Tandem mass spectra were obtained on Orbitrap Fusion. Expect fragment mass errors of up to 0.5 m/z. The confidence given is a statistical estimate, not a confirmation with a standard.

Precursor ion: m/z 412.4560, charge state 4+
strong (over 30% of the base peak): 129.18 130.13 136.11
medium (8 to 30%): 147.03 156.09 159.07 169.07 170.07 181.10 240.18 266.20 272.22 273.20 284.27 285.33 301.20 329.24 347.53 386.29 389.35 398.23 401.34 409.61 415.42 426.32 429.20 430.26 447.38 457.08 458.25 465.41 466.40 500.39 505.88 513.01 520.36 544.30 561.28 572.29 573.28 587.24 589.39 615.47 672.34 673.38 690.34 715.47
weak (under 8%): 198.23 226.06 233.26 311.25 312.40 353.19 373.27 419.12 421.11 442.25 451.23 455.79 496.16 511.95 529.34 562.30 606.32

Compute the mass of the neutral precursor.
By the relation M = (m/z − 1.00728) × 4, M is 1645.795 Da.

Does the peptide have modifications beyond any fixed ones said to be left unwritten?
Yes, it is modified: phosphorylation on T5.

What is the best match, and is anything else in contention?
NGVVT(+79.97)ARHLATQDGK [0.90]; alternatively NGVVTARHLAT(+79.97)QDGK [0.05]
Too few site-determining ions to place the modification firmly.

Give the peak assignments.
147.03 y1, 447.38 y4, 136.11 b3(2+), 458.25 b8(2+), 129.18 y1-H2O, 429.20 y4-H2O, 353.19 b4-NH3